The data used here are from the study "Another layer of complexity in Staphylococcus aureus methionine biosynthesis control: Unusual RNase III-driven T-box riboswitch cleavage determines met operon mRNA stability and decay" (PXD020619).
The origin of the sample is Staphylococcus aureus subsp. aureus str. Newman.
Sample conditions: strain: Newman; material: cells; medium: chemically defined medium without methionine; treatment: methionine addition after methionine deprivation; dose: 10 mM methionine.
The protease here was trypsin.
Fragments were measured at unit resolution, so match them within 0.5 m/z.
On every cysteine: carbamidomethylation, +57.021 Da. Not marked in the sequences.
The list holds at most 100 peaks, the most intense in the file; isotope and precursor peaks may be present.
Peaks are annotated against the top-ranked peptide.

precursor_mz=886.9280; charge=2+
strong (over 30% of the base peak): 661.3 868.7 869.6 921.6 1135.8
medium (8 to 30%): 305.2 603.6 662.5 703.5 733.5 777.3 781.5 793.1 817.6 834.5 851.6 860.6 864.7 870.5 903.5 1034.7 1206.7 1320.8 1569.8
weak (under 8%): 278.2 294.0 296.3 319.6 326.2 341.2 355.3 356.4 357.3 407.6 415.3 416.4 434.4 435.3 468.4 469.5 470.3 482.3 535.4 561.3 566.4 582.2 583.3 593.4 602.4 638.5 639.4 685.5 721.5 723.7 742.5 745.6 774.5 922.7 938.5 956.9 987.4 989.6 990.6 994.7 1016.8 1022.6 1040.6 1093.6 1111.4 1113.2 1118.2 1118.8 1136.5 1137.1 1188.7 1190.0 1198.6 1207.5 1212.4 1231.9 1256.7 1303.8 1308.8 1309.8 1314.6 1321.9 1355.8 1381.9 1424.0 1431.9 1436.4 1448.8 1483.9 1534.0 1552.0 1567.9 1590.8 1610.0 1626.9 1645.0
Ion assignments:
y6: 662.5
y7 +A: 733.5
y8 +M: 864.7
y9 +G: 921.6
y10 +I: 1034.7
y11 +T: 1135.8
y12 +A: 1206.7
y13 +N: 1320.8
y13²⁺: 661.3
y14²⁺ +Y: 742.5
y15²⁺ +T: 793.1
b6: 638.5
b10: 1040.6
b15: 1569.8
b16 +G: 1626.9
y9-H2O: 903.5
y12-H2O: 1188.7
y13-NH3: 1303.8
y15-NH3: 1567.9
b7-H2O: 721.5
b8-H2O: 834.5
b10-H2O: 1022.6
b11-H2O: 1093.6
b13-NH3: 1309.8
y9 isotope: 922.7
y12 isotope: 1207.5
y13 isotope: 1321.9
Top hit: STTYNATIGMATNKDGK
Confidence: 99%
Competing matches: -
Modified residues: none; Chemical formula: C73H121N21O28S; Precursor error: +0.2 ppm; Intensity explained: 53%; Bond coverage: 12 of 16; Protein: Aspartate transaminase (NWMN_1871, A0A0H3K9C1); Location: 45-61; Order taken from the database: S1-T2, T12-D15